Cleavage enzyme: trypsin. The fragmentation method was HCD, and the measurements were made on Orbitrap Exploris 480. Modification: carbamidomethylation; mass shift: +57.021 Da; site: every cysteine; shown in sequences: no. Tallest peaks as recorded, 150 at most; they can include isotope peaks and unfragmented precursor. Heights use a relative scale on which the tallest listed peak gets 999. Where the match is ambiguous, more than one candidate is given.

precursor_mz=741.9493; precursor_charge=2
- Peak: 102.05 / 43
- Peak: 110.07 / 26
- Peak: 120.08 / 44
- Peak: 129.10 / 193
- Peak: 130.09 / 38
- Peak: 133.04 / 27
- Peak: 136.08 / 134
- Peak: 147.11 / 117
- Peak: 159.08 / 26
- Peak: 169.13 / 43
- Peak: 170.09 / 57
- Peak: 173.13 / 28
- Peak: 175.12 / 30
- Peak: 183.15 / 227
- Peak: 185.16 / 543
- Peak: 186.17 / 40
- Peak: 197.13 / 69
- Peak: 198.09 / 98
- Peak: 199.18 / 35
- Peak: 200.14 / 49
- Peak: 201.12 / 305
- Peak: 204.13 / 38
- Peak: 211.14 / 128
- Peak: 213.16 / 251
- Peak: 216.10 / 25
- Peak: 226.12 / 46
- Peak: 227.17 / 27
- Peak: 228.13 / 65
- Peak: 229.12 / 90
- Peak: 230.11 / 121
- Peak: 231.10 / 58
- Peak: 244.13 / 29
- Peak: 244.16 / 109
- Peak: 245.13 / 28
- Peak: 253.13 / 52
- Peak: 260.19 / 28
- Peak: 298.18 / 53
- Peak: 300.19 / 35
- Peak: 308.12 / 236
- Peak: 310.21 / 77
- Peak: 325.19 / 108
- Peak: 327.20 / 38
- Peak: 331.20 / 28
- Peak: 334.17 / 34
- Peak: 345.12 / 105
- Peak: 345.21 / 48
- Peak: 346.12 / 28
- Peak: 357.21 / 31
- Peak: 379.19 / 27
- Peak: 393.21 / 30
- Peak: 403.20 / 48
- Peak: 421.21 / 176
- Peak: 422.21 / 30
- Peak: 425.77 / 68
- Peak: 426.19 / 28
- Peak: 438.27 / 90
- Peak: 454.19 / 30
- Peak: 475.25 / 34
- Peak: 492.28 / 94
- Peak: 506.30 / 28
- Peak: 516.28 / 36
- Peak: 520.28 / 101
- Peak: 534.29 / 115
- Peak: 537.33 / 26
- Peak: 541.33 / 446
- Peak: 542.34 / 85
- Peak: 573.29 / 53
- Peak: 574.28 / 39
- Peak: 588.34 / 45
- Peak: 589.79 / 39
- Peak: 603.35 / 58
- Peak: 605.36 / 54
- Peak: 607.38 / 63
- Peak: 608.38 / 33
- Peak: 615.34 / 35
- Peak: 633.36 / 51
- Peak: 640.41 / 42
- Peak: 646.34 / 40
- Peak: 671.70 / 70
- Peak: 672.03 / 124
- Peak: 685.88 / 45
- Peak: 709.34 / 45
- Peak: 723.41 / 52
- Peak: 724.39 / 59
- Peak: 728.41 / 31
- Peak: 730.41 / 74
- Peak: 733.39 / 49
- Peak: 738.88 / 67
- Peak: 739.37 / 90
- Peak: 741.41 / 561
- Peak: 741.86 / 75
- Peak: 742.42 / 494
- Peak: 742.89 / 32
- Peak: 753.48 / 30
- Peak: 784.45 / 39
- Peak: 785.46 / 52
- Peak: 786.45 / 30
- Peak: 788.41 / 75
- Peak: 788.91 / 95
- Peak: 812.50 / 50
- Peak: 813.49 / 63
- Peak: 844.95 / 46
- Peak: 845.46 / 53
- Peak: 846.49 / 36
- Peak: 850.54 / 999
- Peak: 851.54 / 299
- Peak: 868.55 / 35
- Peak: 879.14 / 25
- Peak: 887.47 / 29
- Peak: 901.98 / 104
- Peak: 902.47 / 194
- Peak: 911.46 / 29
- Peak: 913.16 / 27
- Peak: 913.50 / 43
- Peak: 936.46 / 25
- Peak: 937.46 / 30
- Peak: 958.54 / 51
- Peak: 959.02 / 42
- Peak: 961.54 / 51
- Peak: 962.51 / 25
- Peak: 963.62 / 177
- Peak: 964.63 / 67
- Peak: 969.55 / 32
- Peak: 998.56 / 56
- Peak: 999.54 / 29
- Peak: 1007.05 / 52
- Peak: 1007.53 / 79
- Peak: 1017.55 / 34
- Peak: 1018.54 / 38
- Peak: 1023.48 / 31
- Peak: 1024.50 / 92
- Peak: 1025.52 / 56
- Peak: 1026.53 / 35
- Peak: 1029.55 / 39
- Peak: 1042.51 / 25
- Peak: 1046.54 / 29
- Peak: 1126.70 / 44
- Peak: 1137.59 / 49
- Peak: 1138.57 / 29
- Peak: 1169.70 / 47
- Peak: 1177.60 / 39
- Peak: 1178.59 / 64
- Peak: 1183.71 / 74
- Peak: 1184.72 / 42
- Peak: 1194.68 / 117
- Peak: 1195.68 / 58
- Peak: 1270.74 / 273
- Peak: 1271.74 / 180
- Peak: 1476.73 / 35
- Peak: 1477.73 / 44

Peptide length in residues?
Length: 14 residues.

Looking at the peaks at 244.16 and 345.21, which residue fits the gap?
The gap amounts to 101.05; the matching residue is threonine (T) at residue mass 101.05.

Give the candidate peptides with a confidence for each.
{"LVSGYLPLVPVTPK": "99%"}

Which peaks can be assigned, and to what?
y1-H2O	129.10
y1-NH3	130.09
imm. Y	136.08
y1	147.11
a2	185.16
a2 isotope	186.17
b2	213.16
VSG-H2O internal	226.12
VSG internal	244.13
y2	244.16
PVT internal	298.18
b3	300.19
SGY internal	308.12
PLV internal	310.21
y3-H2O	327.20
GYL internal	334.17
y3	345.21
b4	357.21
SGYL internal	421.21
SGYL internal isotope	422.21
y8²⁺	425.77
a5	492.28
b5	520.28
y5	541.33
y5 isotope	542.34
a6	605.36
PLVPVT internal	607.38
b6	633.36
y6	640.41
b7	730.41
y7	753.48
y8	850.54
y8 isotope	851.54
y9	963.62
y9 isotope	964.63
y10	1126.70
y11	1183.71
y11 isotope	1184.72
y12	1270.74
y12 isotope	1271.74

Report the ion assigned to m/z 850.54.
The peak at m/z 850.54 comes from y8, that is, the last 8 residues (PLVPVTPK), charge 1+.

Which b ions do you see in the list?
b2, b3, b4, b5, b6 and b7.

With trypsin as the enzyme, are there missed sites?
None.